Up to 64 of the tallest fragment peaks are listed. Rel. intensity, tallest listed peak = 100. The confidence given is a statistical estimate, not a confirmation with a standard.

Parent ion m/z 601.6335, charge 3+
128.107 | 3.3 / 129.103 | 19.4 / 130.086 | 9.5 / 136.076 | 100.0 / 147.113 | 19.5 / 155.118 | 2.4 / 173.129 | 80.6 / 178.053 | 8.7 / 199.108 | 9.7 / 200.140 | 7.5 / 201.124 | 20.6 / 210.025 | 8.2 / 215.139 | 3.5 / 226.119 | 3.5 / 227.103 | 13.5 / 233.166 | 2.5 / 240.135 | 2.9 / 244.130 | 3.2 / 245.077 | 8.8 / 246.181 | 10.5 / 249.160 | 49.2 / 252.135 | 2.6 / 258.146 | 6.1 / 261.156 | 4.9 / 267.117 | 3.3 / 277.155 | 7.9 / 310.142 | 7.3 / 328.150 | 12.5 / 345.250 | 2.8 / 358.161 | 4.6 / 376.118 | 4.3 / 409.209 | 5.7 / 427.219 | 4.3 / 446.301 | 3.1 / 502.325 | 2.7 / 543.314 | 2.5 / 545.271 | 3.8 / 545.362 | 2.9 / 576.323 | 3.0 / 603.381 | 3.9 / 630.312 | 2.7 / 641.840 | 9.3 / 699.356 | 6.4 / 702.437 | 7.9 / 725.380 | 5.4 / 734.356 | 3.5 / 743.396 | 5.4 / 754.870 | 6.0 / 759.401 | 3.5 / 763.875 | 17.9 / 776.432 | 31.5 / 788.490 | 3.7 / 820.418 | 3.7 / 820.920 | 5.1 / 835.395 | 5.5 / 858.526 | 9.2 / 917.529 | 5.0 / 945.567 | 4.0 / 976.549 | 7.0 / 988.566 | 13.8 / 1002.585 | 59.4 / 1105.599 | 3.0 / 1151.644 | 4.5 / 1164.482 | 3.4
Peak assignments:
ion	m/z
y1	147.11
y2	246.18
y3	345.25
y3²⁺	173.13
y4	446.30
y5	545.36
y7	788.49
y8	917.53
y9	988.57
y10²⁺	576.32
y11²⁺	641.84
y12²⁺	699.36
y13²⁺	763.88
y14²⁺	820.42
b2	277.16
y1-H2O	129.10
y1-NH3	130.09
y4-NH3²⁺	215.14
y13-H2O²⁺	754.87
a2	249.16
int. VT	201.12
int. EK-H2O	240.14
int. KD	244.13
int. ED	245.08
int. EK	258.15
int. LED	358.16
int. EDM	376.12
Y immonium	136.08
y14²⁺ 13C	820.92
Best hit: YLEDMYAEKDVTVVK - 0.99
Modified residues: none
Matched intensity: 62%
Bonds covered: 13 of 14
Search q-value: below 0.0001
Precursor neutral mass: 1801.879 Da
Order taken from the database: K9-D10

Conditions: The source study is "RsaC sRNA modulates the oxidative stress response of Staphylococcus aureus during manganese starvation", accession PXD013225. Sample source (organism): Staphylococcus aureus. Experimental condition: material: cytoplasmic proteins; method: label-free nanoLC-MS/MS. Proteolytic enzyme: trypsin.